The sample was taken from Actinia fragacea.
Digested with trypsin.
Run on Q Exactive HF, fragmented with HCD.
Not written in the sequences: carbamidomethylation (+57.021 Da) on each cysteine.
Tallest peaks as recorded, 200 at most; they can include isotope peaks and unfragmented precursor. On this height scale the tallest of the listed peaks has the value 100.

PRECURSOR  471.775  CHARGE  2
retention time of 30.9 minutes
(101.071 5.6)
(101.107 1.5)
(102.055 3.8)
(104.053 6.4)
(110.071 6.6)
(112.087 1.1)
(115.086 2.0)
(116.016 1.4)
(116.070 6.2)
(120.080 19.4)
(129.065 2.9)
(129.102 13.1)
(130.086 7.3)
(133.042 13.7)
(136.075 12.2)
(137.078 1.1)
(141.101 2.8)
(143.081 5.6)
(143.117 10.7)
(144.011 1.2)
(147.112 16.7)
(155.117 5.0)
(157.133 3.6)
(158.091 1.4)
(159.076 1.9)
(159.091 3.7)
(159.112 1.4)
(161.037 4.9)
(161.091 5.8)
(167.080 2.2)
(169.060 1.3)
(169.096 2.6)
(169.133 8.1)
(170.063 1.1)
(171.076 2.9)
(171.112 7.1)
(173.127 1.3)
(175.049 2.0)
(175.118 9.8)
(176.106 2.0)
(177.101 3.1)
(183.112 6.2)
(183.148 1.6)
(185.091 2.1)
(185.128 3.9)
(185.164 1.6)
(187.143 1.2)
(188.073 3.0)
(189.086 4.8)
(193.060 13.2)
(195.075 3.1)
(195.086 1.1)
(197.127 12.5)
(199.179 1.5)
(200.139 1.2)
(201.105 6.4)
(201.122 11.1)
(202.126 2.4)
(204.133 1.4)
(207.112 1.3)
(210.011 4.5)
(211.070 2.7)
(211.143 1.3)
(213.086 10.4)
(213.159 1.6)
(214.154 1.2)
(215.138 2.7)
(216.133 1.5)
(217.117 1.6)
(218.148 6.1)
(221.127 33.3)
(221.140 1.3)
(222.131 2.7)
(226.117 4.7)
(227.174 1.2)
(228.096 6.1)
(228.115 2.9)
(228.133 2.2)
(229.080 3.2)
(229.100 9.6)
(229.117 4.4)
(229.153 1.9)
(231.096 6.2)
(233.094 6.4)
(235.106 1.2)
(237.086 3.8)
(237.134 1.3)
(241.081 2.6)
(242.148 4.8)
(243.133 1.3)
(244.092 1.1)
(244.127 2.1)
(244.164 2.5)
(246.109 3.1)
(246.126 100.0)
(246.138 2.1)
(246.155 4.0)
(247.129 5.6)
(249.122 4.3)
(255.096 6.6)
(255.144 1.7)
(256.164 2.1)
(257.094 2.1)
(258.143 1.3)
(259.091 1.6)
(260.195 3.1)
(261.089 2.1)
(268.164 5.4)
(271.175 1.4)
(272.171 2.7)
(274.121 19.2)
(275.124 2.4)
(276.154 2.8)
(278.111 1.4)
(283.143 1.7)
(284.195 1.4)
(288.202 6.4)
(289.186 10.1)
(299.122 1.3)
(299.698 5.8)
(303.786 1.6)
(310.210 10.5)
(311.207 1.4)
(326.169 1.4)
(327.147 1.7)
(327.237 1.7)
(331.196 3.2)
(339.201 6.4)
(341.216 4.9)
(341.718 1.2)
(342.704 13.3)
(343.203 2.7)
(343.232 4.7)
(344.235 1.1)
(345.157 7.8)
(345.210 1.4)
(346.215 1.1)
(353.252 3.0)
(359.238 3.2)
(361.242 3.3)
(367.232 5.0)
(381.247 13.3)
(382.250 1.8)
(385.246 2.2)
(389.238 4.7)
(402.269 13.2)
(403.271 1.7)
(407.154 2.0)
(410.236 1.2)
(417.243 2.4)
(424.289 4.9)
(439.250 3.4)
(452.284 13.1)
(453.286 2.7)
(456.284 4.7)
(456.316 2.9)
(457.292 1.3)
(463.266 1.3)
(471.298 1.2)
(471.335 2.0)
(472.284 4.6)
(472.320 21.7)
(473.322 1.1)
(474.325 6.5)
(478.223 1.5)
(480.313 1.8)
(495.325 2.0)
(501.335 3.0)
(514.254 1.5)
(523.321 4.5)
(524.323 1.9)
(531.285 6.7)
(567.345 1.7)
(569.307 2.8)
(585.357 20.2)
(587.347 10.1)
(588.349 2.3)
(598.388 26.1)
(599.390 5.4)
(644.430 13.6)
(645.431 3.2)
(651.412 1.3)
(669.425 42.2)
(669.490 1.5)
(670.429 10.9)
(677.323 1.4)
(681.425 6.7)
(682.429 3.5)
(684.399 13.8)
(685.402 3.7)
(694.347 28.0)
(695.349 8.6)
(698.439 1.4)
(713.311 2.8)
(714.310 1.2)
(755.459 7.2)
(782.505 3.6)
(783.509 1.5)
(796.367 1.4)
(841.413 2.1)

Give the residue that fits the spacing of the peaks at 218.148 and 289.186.
Gap: 71.038 | Match: alanine (A) | Residue mass: 71.037

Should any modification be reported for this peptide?
The answer is no.

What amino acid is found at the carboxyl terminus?
Lysine, written K.

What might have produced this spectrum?
CIAPVLAAK
ID confidence: very high, 99%

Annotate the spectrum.
ion	m/z
imm K	101.107
y1-H2O+	129.102
y1-NH3+	130.086
a1+	133.042
y1+	147.112
y2-H2O+	200.139
y2-NH3+	201.122
y2-NH3+ 13C	202.126
y2+	218.148
a2+	246.126
a2+ 13C	247.129
LAA internal	256.164
APV internal	268.164
y3-H2O+	271.175
b2+	274.121
b2+ 13C	275.124
VLA internal	284.195
y3+	289.186
y6++	299.698
PVL internal	310.210
b3-H2O+	327.147
b3+	345.157
IAPV internal	381.247
IAPV internal 13C	382.250
y4-NH3+	385.246
y4+	402.269
y4+ 13C	403.271
PVLAA internal	452.284
PVLAA internal 13C	453.286
y5+	501.335
y6+	598.388
y6+ 13C	599.390
y7+	669.425
y7+ 13C	670.429
y8+	782.505
y8+ 13C	783.509

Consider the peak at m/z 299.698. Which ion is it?
The peak at m/z 299.698 belongs to y6++, i.e. the last 6 residues (PVLAAK), charge 2+.

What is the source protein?
ES1 protein homolog, mitochondrial-like (LOC116292009, A0A6P8HR42, Actinia tenebrosa), residues 159 to 167.

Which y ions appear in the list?
y1, y2, y3, y4, y5, y6, y7 and y8.